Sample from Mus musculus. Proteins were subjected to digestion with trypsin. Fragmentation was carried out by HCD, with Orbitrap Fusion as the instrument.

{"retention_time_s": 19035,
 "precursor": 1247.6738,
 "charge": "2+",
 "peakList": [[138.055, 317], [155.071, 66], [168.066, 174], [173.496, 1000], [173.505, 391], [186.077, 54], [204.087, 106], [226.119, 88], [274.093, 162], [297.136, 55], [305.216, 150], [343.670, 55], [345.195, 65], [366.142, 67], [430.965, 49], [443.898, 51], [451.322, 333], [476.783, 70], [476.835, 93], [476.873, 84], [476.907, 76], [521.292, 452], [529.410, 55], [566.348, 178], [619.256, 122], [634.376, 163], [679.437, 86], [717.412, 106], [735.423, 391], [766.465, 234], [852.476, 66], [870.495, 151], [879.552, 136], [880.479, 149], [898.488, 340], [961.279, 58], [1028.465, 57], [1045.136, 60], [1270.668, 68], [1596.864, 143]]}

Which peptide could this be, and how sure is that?
- [TMTpro]-TDITYPAGFMDVISIDK[TMTpro] (confidence 0.99)

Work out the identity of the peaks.
451.322 -> y1 | 566.348 -> y2 | 679.437 -> y3 | 766.465 -> y4 | 879.552 -> y5 | 1596.864 -> y12 | 880.479 -> y13^2 | 521.292 -> b2 | 634.376 -> b3 | 735.423 -> b4 | 898.488 -> b5 | 1270.668 -> b9 | 717.412 -> b4-18 | 870.495 -> a5 | 226.119 -> PAG internal | 619.256 -> PAGFMD internal | 305.216 -> tag ion